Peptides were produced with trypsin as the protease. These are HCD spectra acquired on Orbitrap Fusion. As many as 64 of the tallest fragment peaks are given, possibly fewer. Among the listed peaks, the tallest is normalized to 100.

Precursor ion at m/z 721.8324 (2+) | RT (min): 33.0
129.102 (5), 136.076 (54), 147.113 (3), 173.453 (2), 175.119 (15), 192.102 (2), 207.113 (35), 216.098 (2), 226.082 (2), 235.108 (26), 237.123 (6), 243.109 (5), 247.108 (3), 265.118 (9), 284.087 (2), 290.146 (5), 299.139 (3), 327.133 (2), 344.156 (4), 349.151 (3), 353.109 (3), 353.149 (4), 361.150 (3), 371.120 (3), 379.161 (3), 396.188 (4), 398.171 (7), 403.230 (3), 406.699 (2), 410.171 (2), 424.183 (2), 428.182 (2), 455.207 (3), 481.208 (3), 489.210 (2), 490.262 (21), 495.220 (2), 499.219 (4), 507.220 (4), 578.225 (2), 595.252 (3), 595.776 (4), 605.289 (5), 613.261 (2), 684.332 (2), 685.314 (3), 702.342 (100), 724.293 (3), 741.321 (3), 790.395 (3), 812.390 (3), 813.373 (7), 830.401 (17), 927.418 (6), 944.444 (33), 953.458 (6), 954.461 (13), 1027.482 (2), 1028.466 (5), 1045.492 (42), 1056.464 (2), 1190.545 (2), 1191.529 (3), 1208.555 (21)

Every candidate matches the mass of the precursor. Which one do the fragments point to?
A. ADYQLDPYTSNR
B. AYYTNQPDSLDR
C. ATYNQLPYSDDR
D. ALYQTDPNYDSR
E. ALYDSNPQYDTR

AYYTNQPDSLDR, labeled B.

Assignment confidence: high
Ions assigned: y6 702.342, Imm-Y 136.076, y9 1045.492, a2 207.113, y8 944.444, b2 235.108, y4 490.262, y10 1208.555, y7 830.401, y1 175.119, internal YT 265.118, y7-NH3 813.373, b3 398.171, internal YT-CO 237.123, y8-NH3 927.418, y9-NH3 1028.466, y5 605.289, y2 290.146, internal NQ 243.109, b4 499.219, internal YTNQ 507.220, y10-H2O^2 595.776, internal TNQ 344.156, internal YY-CO 299.139, y10-NH3 1191.529, b6 741.321, y7-H2O 812.390, b6-NH3 724.293, b4-H2O 481.208, y6-NH3 685.314, internal YTN 379.161, b5-H2O 595.252, internal YTN-H2O 361.150, internal YT-H2O 247.108, y3 403.230, internal TN 216.098, b5 613.261, internal YYT-H2O 410.171, y10-H2O 1190.545, internal YYT 428.182, y7-H2O^2 406.699, y6-H2O 684.332, internal YY 327.133, y9-H2O 1027.482